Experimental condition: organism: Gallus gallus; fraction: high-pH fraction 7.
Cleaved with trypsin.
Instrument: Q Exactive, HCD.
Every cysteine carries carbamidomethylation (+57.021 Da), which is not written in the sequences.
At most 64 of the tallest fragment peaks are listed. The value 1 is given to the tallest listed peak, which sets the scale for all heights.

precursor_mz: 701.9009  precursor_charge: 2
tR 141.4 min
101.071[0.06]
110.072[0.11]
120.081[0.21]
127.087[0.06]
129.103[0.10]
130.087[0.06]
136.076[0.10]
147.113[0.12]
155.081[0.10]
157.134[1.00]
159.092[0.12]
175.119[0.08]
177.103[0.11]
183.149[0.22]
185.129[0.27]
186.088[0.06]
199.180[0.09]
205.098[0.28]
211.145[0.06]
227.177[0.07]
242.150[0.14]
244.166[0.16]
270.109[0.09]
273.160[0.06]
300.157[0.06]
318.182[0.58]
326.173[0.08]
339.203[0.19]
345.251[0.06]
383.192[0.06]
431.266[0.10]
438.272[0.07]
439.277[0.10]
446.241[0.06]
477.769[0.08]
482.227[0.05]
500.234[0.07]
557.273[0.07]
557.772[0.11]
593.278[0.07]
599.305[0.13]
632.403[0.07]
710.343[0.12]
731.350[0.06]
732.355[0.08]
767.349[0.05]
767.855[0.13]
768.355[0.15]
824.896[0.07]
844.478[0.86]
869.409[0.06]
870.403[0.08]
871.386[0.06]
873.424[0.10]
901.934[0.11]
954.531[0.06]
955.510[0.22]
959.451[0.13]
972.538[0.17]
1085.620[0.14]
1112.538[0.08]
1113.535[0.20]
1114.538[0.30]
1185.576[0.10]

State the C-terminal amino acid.
Lysine, written K.

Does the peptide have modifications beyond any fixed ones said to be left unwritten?
No, nothing to report.

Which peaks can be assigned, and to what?
147.113 y1 | 345.251 y3 | 632.403 y6 | 844.478 y8 | 972.538 y9 | 1085.620 y10 | 205.098 b2 | 318.182 b3 | 431.266 b4 | 129.103 y1-H2O | 130.087 y1-NH3 | 954.531 y9-H2O | 955.510 y9-NH3 | 477.769 y9-H2O^2+ | 177.103 a2 | 339.203 internal IQP | 500.234 internal PDSSI | 599.305 internal PDSSIV | 101.071 imm(Q) | 120.081 imm(F)

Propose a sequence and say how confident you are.
1) GFIIQPDSSIVVK | 99%

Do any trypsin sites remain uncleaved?
The peptide contains none.

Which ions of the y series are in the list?
y1, y3, y6, y8, y9 and y10.